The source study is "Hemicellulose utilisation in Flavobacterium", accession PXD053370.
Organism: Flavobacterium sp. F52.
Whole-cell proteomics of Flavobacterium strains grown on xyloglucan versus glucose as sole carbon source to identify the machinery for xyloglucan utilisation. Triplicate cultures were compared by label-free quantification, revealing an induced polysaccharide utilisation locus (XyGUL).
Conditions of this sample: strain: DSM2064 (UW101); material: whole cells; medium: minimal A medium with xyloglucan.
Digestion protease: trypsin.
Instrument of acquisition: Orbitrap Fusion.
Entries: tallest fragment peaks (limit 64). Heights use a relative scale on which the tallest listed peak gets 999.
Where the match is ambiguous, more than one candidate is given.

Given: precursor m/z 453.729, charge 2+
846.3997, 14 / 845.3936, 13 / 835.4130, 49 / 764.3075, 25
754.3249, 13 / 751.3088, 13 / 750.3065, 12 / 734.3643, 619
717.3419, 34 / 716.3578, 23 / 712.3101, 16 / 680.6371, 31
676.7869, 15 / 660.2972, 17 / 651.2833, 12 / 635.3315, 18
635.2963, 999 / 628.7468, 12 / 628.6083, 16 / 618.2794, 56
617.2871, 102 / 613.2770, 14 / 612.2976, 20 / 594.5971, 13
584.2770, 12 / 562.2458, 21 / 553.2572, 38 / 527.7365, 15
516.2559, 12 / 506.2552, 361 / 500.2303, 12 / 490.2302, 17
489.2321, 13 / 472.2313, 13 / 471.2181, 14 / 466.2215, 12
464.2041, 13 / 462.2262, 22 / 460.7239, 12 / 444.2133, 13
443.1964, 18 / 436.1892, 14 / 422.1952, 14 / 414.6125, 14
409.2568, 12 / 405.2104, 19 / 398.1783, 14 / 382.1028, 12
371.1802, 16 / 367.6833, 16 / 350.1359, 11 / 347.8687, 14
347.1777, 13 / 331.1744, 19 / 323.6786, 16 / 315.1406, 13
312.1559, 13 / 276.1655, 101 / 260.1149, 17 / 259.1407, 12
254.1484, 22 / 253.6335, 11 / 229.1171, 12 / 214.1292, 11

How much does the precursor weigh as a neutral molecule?
905.443 Da, obtained as 2 × (m/z − 1.00728).

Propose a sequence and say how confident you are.
- ATVETETR	firm, 99%

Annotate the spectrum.
229.1171 → internal-VE
253.6335 → y4++
254.1484 → b3-H2O+
259.1407 → y2-NH3+
276.1655 → y2+
367.6833 → y6++
405.2104 → y3+
489.2321 → y4-NH3+
506.2552 → y4+
613.2770 → b6-H2O+
617.2871 → y5-H2O+
635.2963 → y5+
716.3578 → y6-H2O+
717.3419 → y6-NH3+
734.3643 → y6+
835.4130 → y7+

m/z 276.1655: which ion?
m/z 276.1655: y2+, the last 2 residues (TR), charge 1+.

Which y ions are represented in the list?
y2, y3, y4, y5, y6 and y7.

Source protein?
Xaa-Pro aminopeptidase (pepP_1, A0AAC9GI61, Flavobacterium anhuiense), residues 141 to 148; number of other genes with the same peptide: 2.

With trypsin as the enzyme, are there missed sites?
Missed cleavages: none.